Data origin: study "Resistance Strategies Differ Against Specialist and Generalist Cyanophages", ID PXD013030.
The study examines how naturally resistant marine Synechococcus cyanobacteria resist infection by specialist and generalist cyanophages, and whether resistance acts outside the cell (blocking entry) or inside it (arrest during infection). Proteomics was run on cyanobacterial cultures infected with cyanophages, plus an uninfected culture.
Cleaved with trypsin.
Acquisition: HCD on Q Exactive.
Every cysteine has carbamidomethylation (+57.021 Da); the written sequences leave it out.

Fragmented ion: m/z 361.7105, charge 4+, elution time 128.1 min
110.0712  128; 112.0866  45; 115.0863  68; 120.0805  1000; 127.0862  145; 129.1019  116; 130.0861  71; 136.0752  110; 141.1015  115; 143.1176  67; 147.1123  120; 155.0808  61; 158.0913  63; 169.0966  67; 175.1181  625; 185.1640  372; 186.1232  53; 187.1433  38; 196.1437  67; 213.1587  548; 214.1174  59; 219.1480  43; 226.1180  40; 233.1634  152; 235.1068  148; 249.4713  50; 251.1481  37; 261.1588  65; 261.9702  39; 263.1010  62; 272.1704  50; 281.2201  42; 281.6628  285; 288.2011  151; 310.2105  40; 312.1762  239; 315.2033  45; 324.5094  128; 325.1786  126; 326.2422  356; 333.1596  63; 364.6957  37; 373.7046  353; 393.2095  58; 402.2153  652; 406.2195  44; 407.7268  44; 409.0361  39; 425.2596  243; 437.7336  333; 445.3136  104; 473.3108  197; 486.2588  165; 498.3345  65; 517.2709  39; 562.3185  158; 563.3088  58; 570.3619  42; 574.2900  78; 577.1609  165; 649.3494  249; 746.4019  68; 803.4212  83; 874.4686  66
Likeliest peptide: LVIFPAGPSHIHR - 99%
PTMs: none
Formula: C68H106N20O15
Bond coverage: 11 of 12
Order not fixed by the main ion series: L1-V2
Peak assignments: {"110.07": "imm(H)", "112.09": "imm(R-NH3)", "120.08": "imm(F)", "127.09": "GP-CO internal", "141.10": "PA-CO internal", "155.08": "GP internal", "158.09": "y1-NH3", "169.10": "PA internal", "175.12": "y1", "185.16": "a2", "213.16": "b2", "226.12": "PAG internal", "233.16": "IF-CO internal", "249.47": "y6³⁺", "251.15": "HI internal", "261.16": "IF internal", "281.66": "y4²⁺", "312.18": "y2", "324.51": "y9³⁺", "325.18": "y5²⁺", "326.24": "b3", "364.70": "y6-H2O²⁺", "373.70": "y6²⁺", "393.21": "y7-H2O²⁺", "402.22": "y7²⁺", "425.26": "y3", "437.73": "y8²⁺", "445.31": "a4", "473.31": "b4", "486.26": "y9²⁺", "562.32": "y4", "570.36": "b5", "649.35": "y5", "746.40": "y6", "803.42": "y7"}